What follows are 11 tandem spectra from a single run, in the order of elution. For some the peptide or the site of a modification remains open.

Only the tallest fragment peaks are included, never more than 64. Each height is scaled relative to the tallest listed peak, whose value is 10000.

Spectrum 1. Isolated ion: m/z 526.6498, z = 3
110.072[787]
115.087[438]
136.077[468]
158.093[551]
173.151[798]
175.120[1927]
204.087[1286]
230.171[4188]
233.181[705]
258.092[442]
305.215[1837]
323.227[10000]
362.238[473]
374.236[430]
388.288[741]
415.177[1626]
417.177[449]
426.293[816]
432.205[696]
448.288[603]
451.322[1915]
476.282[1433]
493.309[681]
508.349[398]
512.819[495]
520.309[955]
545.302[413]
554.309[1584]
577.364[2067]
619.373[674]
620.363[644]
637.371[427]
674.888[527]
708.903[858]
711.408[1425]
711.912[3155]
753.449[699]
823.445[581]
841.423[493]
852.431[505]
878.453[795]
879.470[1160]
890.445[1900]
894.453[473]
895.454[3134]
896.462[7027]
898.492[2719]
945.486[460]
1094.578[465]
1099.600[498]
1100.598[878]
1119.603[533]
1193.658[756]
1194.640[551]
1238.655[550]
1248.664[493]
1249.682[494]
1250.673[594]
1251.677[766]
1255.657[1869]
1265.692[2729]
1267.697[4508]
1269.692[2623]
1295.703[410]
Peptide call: (+304.21)-K(+304.21)ASEPAGGPR
ID confidence: probable
Not ruled out: none in contention
Mods: a TMTpro tag on the N-terminus and a TMTpro tag on K1
Calculated mass: 1576.9182 Da
Bond coverage: 3 of 9
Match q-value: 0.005
From protein: Ataxin-2-like protein (Atxn2l, Q7TQH0)
Position in protein: 164-173
Order not fixed by the main ion series: A2-E4, P5-P9
Identified fragments:
mz,ion
175.120,y1
554.309,y6
841.423,y9
512.819,b4 2+
158.093,y1-NH3
305.215,intact tag

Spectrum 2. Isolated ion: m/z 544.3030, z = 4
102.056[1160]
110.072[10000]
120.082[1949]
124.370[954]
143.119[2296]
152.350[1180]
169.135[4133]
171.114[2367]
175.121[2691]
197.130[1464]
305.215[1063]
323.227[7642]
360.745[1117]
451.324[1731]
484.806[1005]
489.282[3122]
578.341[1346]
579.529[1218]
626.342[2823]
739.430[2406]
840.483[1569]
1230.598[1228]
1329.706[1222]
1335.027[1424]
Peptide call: (+304.21)-VASSVPVENFTIHGGLSR
ID confidence: probable
Not ruled out: none in contention
Mods: a TMTpro tag on the N-terminus
Calculated mass: 2173.1816 Da
Bond coverage: 6 of 17
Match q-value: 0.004
From protein: 2-oxoglutarate dehydrogenase complex component E1 (Ogdh, Q60597)
Position in protein: 620-637
Order not fixed by the main ion series: V1-P6, V7-F10, G14-S17
Identified fragments:
mz,ion
175.121,y1
489.282,y5
626.342,y6
739.430,y7
840.483,y8
1329.706,y12
143.119,internal GL-CO
169.135,internal VP-CO
171.114,internal GL
197.130,internal VP
102.056,Imm-E
110.072,Imm-H
120.082,Imm-F
305.215,intact tag

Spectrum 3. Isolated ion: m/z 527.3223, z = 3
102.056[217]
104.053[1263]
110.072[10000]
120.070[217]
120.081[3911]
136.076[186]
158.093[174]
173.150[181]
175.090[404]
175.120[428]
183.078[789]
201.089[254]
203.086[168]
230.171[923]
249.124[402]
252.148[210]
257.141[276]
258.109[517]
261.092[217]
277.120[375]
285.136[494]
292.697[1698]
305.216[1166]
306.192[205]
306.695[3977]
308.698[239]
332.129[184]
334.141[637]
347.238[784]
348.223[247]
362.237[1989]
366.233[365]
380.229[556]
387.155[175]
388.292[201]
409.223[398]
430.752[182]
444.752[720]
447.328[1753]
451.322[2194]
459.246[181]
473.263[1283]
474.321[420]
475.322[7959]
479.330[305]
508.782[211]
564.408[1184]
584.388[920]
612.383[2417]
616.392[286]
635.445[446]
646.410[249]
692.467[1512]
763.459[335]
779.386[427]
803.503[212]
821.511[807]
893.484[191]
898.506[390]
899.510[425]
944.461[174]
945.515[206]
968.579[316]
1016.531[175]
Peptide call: (+304.21)-GLHFEGALK(+304.21)
ID confidence: secure
Not ruled out: none in contention
Mods: a TMTpro tag on the N-terminus and a TMTpro tag on K9
Calculated mass: 1578.9379 Da
Bond coverage: 8 of 8
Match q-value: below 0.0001
From protein: Dipeptidyl peptidase 9 (Dpp9, Q8BVG4)
Position in protein: 685-693
Order not fixed by the main ion series: none
Identified fragments:
mz,ion
451.322,y1
564.408,y2
635.445,y3
692.467,y4
821.511,y5
968.579,y6
362.237,b1
475.322,b2
612.383,b3
306.695,b3 2+
380.229,b4 2+
444.752,b5 2+
945.515,b6
473.263,b6 2+
508.782,b7 2+
803.503,y5-H2O
447.328,a2
584.388,a3
249.124,internal FE-CO
257.141,internal HF-CO
258.109,internal EGA
277.120,internal FE
285.136,internal HF
334.141,internal FEG
102.056,Imm-E
110.072,Imm-H
120.081,Imm-F
305.216,intact tag

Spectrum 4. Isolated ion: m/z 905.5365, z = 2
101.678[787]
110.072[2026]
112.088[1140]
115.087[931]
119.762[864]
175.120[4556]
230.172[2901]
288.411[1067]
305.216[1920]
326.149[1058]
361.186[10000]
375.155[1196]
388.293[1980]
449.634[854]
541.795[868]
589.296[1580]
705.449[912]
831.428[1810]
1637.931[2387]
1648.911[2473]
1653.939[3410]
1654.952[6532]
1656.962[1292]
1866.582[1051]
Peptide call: (+304.21)-K(+304.21)IELELDGER
ID confidence: probable
Not ruled out: none in contention
Mods: a TMTpro tag on the N-terminus and a TMTpro tag on K1
Calculated mass: 1809.0493 Da
Bond coverage: 4 of 9
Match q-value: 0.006
From protein: Diacylglycerol kinase epsilon (Dgke, Q9R1C6)
Position in protein: 423-432
Order not fixed by the main ion series: K1-E3, L4-E5, L6-D7, G8-E9
Identified fragments:
mz,ion
175.120,y1
361.186,y3
589.296,y5
831.428,y7
112.088,Imm-R-NH3
305.216,intact tag

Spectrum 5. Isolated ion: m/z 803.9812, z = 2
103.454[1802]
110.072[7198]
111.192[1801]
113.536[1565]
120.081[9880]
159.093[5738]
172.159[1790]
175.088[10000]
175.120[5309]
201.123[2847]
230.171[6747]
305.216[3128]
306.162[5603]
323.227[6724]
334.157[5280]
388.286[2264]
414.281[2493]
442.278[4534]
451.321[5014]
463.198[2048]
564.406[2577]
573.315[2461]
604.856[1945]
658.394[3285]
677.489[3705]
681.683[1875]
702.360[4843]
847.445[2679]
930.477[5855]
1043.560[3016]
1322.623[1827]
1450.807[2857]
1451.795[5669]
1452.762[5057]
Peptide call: (+304.21)-HMEIDIIK(+304.21)
ID confidence: secure
Not ruled out: none in contention
Mods: a TMTpro tag on the N-terminus and a TMTpro tag on K8
Calculated mass: 1605.9409 Da
Bond coverage: 6 of 7
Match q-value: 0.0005
From protein: Vacuolar protein sorting-associated protein 26B (Vps26b, Q8C0E2)
Position in protein: 204-211
Order not fixed by the main ion series: I4-D5
Identified fragments:
mz,ion
451.321,y1
564.406,y2
677.489,y3
442.278,b1
573.315,b2
702.360,b3
930.477,b5
1043.560,b6
414.281,a1
110.072,Imm-H
305.216,intact tag

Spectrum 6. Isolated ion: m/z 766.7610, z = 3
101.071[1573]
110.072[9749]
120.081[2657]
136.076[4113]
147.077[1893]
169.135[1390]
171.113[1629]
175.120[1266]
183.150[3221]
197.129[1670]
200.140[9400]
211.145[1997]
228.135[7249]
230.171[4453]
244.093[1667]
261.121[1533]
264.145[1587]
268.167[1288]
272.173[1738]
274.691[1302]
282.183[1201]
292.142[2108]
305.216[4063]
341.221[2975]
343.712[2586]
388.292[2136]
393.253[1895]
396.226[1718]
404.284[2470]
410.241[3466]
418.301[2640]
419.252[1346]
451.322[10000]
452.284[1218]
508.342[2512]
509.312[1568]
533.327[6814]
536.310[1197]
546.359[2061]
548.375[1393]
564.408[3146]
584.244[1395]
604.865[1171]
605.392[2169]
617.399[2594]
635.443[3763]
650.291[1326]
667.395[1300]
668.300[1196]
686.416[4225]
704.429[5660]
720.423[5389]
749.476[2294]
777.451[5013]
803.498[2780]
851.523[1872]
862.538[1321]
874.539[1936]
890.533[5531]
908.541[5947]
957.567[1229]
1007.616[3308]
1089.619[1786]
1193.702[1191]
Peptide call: (+304.21)-IQASVATNPIITPVAQENQ
ID confidence: secure
Not ruled out: none in contention
Mods: a TMTpro tag on the N-terminus
Calculated mass: 2297.2552 Da
Bond coverage: 9 of 18
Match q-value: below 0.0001
From protein: Apolipoprotein E (Apoe, P08226)
Position in protein: 293-311
Order not fixed by the main ion series: T7-N8, P9-E17
Identified fragments:
mz,ion
147.077,y1
261.121,y2
418.301,b1
546.359,b2
617.399,b3
704.429,b4
803.498,b5
874.539,b6
1089.619,b8
244.093,y2-NH3
686.416,b4-H2O
957.567,b7-H2O
101.071,Imm-Q
305.216,intact tag

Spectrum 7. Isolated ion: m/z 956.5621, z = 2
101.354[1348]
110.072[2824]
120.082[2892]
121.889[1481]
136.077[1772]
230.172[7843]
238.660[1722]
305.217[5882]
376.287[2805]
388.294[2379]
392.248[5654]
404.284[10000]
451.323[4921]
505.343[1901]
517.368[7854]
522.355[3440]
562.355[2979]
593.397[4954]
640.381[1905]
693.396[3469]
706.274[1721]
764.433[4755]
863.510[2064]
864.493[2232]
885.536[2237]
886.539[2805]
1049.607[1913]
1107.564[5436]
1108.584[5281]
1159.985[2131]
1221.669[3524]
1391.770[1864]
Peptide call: (+304.21)-SLGMAVEDLVAAK(+304.21)
ID confidence: secure
Not ruled out: none in contention
Mods: a TMTpro tag on the N-terminus and a TMTpro tag on K13
Calculated mass: 1911.0996 Da
Bond coverage: 9 of 12
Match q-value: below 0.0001
From protein: Ketimine reductase mu-crystallin (Crym, O54983)
Position in protein: 291-303
Order not fixed by the main ion series: L2-G3, E7-D8, L9-V10
Identified fragments:
mz,ion
451.323,y1
522.355,y2
593.397,y3
392.248,b1
562.355,b3
693.396,b4
764.433,b5
863.510,b6
1107.564,b8
305.217,intact tag

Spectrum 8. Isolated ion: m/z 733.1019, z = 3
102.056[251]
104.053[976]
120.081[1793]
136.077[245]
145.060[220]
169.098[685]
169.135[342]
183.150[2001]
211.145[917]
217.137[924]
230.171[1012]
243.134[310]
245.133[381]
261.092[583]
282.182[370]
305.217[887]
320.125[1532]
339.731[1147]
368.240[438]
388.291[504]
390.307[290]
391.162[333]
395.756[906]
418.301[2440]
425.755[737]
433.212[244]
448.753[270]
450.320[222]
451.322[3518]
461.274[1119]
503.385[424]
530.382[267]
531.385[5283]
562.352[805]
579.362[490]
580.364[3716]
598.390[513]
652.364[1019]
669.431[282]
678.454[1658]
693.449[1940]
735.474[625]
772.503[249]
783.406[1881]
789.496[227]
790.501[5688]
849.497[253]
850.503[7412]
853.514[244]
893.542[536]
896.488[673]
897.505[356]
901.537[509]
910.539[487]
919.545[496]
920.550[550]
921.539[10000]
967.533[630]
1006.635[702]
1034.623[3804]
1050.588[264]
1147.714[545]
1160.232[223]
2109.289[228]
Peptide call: (+304.21)-LIFGDALLMEPLEK(+304.21)
ID confidence: secure
Not ruled out: none in contention
Mods: a TMTpro tag on the N-terminus and a TMTpro tag on K14
Calculated mass: 2196.2725 Da
Bond coverage: 13 of 13
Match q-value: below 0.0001
Order not fixed by the main ion series: none
Identified fragments:
mz,ion
451.322,y1
580.364,y2
693.449,y3
790.501,y4
395.756,y4 2+
919.545,y5
1050.588,y6
418.301,b1
531.385,b2
678.454,b3
735.474,b4
850.503,b5
921.539,b6
1034.623,b7
1147.714,b8
562.352,y2-H2O
901.537,y5-H2O
390.307,a1
503.385,a2
893.542,a6
1006.635,a7
183.150,internal PL-CO
211.145,internal PL
217.137,internal LM-CO
243.134,internal LE
245.133,internal LM
261.092,internal ME
320.125,internal FGD
391.162,internal FGDA
433.212,internal IFGD
102.056,Imm-E
104.053,Imm-M
120.081,Imm-F
305.217,intact tag
920.550,y5 13C

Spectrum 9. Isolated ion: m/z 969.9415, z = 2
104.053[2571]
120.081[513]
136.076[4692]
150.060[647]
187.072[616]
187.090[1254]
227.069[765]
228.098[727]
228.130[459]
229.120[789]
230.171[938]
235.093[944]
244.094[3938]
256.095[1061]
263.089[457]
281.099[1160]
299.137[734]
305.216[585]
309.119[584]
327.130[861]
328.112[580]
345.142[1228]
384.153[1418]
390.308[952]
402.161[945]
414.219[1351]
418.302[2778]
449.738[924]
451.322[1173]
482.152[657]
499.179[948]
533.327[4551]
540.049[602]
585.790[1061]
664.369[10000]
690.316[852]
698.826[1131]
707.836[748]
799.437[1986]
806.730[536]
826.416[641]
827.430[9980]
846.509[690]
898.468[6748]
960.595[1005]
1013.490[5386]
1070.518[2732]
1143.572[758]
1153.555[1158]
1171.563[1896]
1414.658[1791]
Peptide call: (+304.21)-LDMDHGLNTSM(+15.99)AGC(+57.02)P
ID confidence: uncertain
Not ruled out: none in contention
Identified fragments:
mz,ion
418.302,b1
533.327,b2
664.369,b3
390.308,a1
104.053,Imm-M
305.216,intact tag

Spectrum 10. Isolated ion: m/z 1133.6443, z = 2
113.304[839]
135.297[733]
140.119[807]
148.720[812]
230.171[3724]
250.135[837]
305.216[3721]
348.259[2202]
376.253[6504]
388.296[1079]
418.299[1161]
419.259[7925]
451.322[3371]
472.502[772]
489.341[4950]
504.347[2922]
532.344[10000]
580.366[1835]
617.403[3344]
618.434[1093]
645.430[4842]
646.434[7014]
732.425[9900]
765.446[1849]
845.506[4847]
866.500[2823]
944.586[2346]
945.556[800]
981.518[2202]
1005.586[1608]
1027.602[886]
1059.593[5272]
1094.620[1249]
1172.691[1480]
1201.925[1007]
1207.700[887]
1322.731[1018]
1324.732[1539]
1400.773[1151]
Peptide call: (+304.21)-ALQDLVDLLDTGQEK(+304.21)
ID confidence: secure
Not ruled out: none in contention
Mods: a TMTpro tag on the N-terminus and a TMTpro tag on K15
Calculated mass: 2265.2713 Da
Bond coverage: 13 of 14
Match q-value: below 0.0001
From protein: Nesprin-1 (Syne1, Q6ZWR6)
Position in protein: 6597-6611
Order not fixed by the main ion series: G12-Q13
Identified fragments:
mz,ion
451.322,y1
580.366,y2
765.446,y4
866.500,y5
981.518,y6
1094.620,y7
1207.700,y8
1322.731,y9
376.253,b1
489.341,b2
617.403,b3
732.425,b4
845.506,b5
944.586,b6
1059.593,b7
1172.691,b8
1400.773,b10
348.259,a1
305.216,intact tag

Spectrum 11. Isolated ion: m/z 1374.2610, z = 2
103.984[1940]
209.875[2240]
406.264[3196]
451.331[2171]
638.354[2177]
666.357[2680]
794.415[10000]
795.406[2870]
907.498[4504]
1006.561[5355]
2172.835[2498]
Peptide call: (+304.21)-TMEQIVFPVPSIC(+57.02)EFLTK(+304.21)
ID confidence: probable
Not ruled out: none in contention
Mods: a TMTpro tag on the N-terminus, carbamidomethylation on C13 and a TMTpro tag on K18
Calculated mass: 2746.4935 Da
Bond coverage: 6 of 17
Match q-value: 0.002
From protein: Inositol 1,4,5-trisphosphate-gated calcium channel ITPR1 (Itpr1, P11881)
Position in protein: 2203-2220
Order not fixed by the main ion series: M2-E3, F7-T17
Identified fragments:
mz,ion
451.331,y1
406.264,b1
666.357,b3
794.415,b4
907.498,b5
1006.561,b6
638.354,a3

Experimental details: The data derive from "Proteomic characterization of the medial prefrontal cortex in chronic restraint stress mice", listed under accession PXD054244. The sample was taken from Mus musculus. Conditions of this sample: material: medial prefrontal cortex. Protein digestion was performed with trypsin. The instrument was Orbitrap Fusion Lumos.